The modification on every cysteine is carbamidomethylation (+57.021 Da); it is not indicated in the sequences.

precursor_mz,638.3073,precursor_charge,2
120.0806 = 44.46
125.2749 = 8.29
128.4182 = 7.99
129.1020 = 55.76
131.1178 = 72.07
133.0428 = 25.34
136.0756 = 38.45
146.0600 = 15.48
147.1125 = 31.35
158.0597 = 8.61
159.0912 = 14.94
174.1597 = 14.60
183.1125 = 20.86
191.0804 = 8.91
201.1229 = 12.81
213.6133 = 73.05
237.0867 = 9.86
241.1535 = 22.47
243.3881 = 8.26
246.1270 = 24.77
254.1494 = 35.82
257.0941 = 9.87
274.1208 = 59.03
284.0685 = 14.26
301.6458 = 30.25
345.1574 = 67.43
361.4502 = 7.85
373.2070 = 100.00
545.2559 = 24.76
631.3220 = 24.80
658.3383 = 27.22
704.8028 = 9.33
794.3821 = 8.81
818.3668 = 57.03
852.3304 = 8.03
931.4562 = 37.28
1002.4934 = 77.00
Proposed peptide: LCALCIGDPEK (secure)
PTMs: only the fixed ones
Molecular formula: C53H90N14O18S2
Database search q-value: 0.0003
Ion assignments:
120.0806 = 44.46 ?
125.2749 = 8.29 ?
128.4182 = 7.99 ?
129.1020 = 55.76 y1-H2O
131.1178 = 72.07 ?
133.0428 = 25.34 Imm-C(cam)
136.0756 = 38.45 ?
146.0600 = 15.48 ?
147.1125 = 31.35 y1
158.0597 = 8.61 ?
159.0912 = 14.94 ?
174.1597 = 14.60 ?
183.1125 = 20.86 ?
191.0804 = 8.91 ?
201.1229 = 12.81 ?
213.6133 = 73.05 ?
237.0867 = 9.86 ?
241.1535 = 22.47 ?
243.3881 = 8.26 ?
246.1270 = 24.77 a2
254.1494 = 35.82 ?
257.0941 = 9.87 ?
274.1208 = 59.03 b2
284.0685 = 14.26 ?
301.6458 = 30.25 ?
345.1574 = 67.43 b3
361.4502 = 7.85 ?
373.2070 = 100.00 y3
545.2559 = 24.76 y5
631.3220 = 24.80 ?
658.3383 = 27.22 y6
704.8028 = 9.33 ?
794.3821 = 8.81 ?
818.3668 = 57.03 y7
852.3304 = 8.03 ?
931.4562 = 37.28 y8
1002.4934 = 77.00 y9

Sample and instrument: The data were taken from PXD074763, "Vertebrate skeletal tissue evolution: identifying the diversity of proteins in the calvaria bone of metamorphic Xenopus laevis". The sample material stems from Xenopus laevis. The sample: material: calvaria bone (frontoparietal); time: stage NF60 (metamorphic tadpole). For digestion, trypsin was used. Spectra were acquired on Q Exactive HF-X. Fragment peaks have been charge-reduced to 1+ wherever their charge could be determined.